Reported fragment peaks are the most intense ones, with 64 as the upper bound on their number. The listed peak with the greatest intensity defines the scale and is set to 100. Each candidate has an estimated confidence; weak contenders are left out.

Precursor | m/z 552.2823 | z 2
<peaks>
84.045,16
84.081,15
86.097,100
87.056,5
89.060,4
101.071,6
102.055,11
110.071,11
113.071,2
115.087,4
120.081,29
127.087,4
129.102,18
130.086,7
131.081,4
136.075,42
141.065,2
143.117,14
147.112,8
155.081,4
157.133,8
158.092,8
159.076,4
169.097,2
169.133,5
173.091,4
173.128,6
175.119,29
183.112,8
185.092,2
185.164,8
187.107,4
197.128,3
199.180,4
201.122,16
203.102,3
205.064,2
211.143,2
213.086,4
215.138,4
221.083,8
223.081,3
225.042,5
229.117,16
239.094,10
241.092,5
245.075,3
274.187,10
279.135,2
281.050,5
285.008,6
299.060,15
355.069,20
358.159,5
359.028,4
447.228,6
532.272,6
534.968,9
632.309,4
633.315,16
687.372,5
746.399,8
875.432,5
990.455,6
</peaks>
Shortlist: {"LDELTEEVR": "99%"}
Modifications: none
Elemental formula: C46H78N12O19
Calculated mass: 1102.5506 Da
Precursor error: -0.5 ppm
Explained intensity: 41%
Cleavages seen: 7 of 8
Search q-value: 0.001
Source protein: DUF1641 domain-containing protein (CDV28_101210, A0A521G5K0)
Position in protein: 11-19
Neutral mass: 1102.550 Da
Fragment annotation:
<peaks>
84.045,16 "imm. E-H2O"
84.081,15 "?"
86.097,100 "imm. L/I"
87.056,5 "?"
89.060,4 "?"
101.071,6 "?"
102.055,11 "imm. E"
110.071,11 "?"
113.071,2 "?"
115.087,4 "?"
120.081,29 "?"
127.087,4 "?"
129.102,18 "?"
130.086,7 "?"
131.081,4 "?"
136.075,42 "?"
141.065,2 "?"
143.117,14 "?"
147.112,8 "?"
155.081,4 "?"
157.133,8 "?"
158.092,8 "y(1)-NH3"
159.076,4 "?"
169.097,2 "?"
169.133,5 "?"
173.091,4 "?"
173.128,6 "?"
175.119,29 "y(1)"
183.112,8 "?"
185.092,2 "?"
185.164,8 "?"
187.107,4 "?"
197.128,3 "?"
199.180,4 "?"
201.122,16 "a(2)"
203.102,3 "?"
205.064,2 "?"
211.143,2 "?"
213.086,4 "?"
215.138,4 "?"
221.083,8 "?"
223.081,3 "?"
225.042,5 "?"
229.117,16 "b(2)"
239.094,10 "?"
241.092,5 "?"
245.075,3 "?"
274.187,10 "y(2)"
279.135,2 "?"
281.050,5 "?"
285.008,6 "?"
299.060,15 "?"
355.069,20 "?"
358.159,5 "b(3)"
359.028,4 "?"
447.228,6 "?"
532.272,6 "y(4)"
534.968,9 "?"
632.309,4 "?"
633.315,16 "y(5)"
687.372,5 "?"
746.399,8 "y(6)"
875.432,5 "y(7)"
990.455,6 "y(8)"
</peaks>

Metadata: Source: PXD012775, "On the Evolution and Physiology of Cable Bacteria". Sample species: Candidatus Electronema. The protein sample was treated with trypsin for digestion. MS/MS acquired on Q Exactive. Processing: isotope clusters collapsed and converted to charge 1; other peaks left as measured.